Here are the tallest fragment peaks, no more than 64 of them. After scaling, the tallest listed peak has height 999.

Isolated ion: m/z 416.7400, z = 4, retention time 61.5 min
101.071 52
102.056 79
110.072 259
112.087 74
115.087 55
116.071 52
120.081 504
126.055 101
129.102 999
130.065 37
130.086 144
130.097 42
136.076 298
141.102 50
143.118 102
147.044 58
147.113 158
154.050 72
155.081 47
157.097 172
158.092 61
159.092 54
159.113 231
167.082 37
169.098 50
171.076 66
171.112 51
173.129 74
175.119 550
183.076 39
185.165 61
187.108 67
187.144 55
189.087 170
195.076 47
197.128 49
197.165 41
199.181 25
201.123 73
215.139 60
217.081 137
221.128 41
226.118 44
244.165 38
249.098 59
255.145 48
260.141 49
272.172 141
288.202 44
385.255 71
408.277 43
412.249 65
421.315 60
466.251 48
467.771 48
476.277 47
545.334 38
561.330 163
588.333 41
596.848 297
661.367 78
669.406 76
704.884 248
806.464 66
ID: VGVSEAGLQHEILRR
Conf.: very likely, 90%
Modifications: none; Chemical formula: C71H122N24O22; Precursor mass error: +8.6 ppm; Intensity explained: 57%; From protein: E3 ubiquitin-protein ligase LRSAM1 (LRSAM1, Q6UWE0); Order taken from the database: V1-G2, G7-L8, H10-R14
Identified fragments: 101.071 is imm. Q, 102.056 is imm. E, 110.072 is imm. H, 112.087 is imm. R-NH3, 129.102 is a2, 143.118 is int(GL-CO), 157.097 is b2, 158.092 is y1-NH3, 159.113 is int(VS-CO), 169.098 is int(VS-H2O), 171.112 is int(GL), 175.119 is y1, 187.108 is int(VS), 189.087 is int(SE-CO), 217.081 is int(SE), 412.249 is y6++, 476.277 is y7++, 561.330 is y9++, 588.333 is y10-NH3++, 596.848 is y10++, 661.367 is y11++, 669.406 is y5-NH3, 704.884 is y12++, 806.464 is y6-NH3

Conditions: Origin (species): Homo sapiens. Recorded for this sample: strain: HUVEC (primary human umbilical vein endothelial cells); material: endothelial cells; treatment: interleukin 1-beta; extract: cytoplasmic fraction; method: Q Exactive, data-dependent acquisition, label-free. The digesting enzyme was trypsin. How were the ions fragmented? By HCD.